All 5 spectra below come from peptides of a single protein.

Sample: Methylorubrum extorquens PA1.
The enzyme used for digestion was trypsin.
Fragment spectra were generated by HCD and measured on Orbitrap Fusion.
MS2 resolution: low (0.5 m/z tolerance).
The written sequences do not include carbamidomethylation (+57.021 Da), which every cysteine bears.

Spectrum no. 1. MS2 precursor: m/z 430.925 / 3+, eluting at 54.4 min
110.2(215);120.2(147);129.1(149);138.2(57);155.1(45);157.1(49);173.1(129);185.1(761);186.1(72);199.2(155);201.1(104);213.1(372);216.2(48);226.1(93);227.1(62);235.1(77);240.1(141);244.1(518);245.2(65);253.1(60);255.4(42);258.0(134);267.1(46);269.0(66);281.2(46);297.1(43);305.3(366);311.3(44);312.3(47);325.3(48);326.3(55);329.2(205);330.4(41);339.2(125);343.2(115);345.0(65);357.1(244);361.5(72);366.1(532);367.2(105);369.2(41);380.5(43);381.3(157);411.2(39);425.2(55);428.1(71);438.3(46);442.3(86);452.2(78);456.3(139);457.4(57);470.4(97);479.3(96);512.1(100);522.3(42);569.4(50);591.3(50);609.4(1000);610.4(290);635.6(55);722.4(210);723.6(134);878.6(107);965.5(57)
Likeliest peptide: VILSGVLPMHPK (99%)
Annotated peaks:
* 244.1 = y2
* 381.3 = y3
* 609.4 = y5
* 305.3 = y5^2
* 722.4 = y6
* 411.2 = y7^2
* 878.6 = y8
* 965.5 = y9
* 213.1 = b2
* 326.3 = b3
* 470.4 = b5
* 569.4 = b6
* 129.1 = y1-H2O
* 226.1 = y2-H2O
* 591.3 = y5-H2O
* 452.2 = b5-H2O
* 185.1 = a2
* 110.2 = imm H
* 610.4 = y5 isotope

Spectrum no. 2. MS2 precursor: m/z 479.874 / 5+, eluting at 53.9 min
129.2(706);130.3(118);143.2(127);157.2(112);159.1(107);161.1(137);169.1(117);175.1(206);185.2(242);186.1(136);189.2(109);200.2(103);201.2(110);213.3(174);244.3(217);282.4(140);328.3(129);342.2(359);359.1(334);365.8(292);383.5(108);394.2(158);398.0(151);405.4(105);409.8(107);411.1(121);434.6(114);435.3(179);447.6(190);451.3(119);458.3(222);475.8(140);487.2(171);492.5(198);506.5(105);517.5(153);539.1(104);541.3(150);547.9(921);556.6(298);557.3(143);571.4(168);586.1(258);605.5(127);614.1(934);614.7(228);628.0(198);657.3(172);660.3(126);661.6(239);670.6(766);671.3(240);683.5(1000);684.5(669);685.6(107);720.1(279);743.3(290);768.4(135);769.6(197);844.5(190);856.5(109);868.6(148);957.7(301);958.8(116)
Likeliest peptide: TSDLKPAMLVLDQDGKPVKLAR (99%)
Annotated peaks:
* 175.1 = y1
* 359.1 = y3
* 487.2 = y4
* 244.3 = y4^2
* 683.5 = y6
* 868.6 = y8
* 492.5 = y9^2
* 614.1 = y11^2
* 670.6 = y12^2
* 720.1 = y13^2
* 189.2 = b2
* 844.5 = b8
* 957.7 = b9
* 161.1 = a2
* 342.2 = y6^2 or y3-NH3
* 958.8 = b9 isotope

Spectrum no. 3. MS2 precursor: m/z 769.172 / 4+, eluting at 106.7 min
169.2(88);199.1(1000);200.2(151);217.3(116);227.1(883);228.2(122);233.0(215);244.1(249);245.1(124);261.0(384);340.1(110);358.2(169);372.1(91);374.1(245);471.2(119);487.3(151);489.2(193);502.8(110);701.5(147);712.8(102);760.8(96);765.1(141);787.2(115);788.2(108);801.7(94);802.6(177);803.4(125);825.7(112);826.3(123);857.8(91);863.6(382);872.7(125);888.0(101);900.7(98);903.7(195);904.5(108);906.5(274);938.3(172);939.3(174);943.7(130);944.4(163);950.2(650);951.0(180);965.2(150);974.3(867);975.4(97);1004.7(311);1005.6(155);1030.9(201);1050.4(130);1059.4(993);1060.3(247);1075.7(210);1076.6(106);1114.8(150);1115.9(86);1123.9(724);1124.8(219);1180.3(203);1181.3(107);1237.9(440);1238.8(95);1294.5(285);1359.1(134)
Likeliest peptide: ILMELDLEGIATSLKEEIATTTSELKPK (99%)
Annotated peaks:
* 244.1 = y2
* 372.1 = y3
* 701.5 = y6
* 802.6 = y7
* 903.7 = y8
* 1004.7 = y9
* 502.8 = y9^2
* 1075.7 = y10
* 888.0 = y16^2
* 974.3 = y18^2
* 1030.9 = y19^2
* 1059.4 = y20^2
* 1123.9 = y21^2
* 1180.3 = y22^2
* 1237.9 = y23^2
* 825.7 = y23^3
* 1294.5 = y24^2
* 863.6 = y24^3
* 1359.1 = y25^2
* 906.5 = y25^3
* 950.2 = y26^3
* 227.1 = b2
* 358.2 = b3
* 487.3 = b4
* 943.7 = b17^2
* 199.1 = a2
* 765.1 = precursor-H2O^4
* 904.5 = y8 isotope
* 1005.6 = y9 isotope
* 1076.6 = y10 isotope

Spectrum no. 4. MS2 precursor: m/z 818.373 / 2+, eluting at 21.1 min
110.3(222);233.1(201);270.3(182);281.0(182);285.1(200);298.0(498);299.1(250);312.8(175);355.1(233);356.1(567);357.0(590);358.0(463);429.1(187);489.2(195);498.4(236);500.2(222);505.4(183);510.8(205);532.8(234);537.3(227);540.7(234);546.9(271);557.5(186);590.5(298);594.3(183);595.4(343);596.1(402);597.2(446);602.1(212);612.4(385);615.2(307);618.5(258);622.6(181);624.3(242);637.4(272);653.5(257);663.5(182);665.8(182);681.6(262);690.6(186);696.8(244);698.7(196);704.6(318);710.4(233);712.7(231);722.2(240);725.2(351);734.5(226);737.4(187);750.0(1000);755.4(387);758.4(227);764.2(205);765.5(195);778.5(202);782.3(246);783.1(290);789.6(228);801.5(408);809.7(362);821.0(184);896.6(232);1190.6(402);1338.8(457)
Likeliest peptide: HCGQKESVIFCDR (98%)
Annotated peaks:
* 597.2 = y4
* 710.4 = y5
* 896.6 = y7
* 1338.8 = y11
* 750.0 = y12^2
* 298.0 = b2
* 355.1 = b3
* 594.3 = b5-NH3
* 270.3 = a2
* 809.7 = precursor-H2O^2

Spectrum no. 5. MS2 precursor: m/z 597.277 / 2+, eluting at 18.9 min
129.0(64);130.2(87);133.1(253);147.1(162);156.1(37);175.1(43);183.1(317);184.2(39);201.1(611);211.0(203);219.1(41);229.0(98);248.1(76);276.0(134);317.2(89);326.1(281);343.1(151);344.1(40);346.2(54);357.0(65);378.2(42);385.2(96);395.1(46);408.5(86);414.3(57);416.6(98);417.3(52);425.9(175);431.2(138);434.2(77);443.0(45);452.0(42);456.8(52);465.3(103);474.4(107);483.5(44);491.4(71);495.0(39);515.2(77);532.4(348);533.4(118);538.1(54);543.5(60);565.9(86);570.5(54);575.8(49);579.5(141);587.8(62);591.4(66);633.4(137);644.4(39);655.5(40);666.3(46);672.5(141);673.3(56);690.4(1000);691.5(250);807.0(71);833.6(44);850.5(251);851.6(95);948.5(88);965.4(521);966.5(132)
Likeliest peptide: EVDCGTTNGIK (99%)
Annotated peaks:
* 147.1 = y1
* 317.2 = y3
* 431.2 = y4
* 532.4 = y5
* 633.4 = y6
* 690.4 = y7
* 850.5 = y8
* 425.9 = y8^2
* 965.4 = y9
* 229.0 = b2
* 130.2 = y1-NH3
* 414.3 = y4-NH3
* 515.2 = y5-NH3
* 474.4 = y9-H2O^2
* 211.0 = b2-H2O
* 326.1 = b3-H2O
* 201.1 = a2
* 533.4 = y5 isotope
* 691.5 = y7 isotope
* 851.6 = y8 isotope
* 966.5 = y9 isotope

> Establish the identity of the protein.
DNA-directed RNA polymerase subunit beta' (rpoC, A9W8N9).

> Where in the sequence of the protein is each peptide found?
ILMELDLEGIATSLKEEIATTTSELKPK (190-217), VILSGVLPMHPK (585-596), HCGQKESVIFCDR (621-633), EVDCGTTNGIK (817-827), TSDLKPAMLVLDQDGKPVKLAR (1074-1095).

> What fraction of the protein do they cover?
The covered part amounts to 86 of 1405 residues (6%).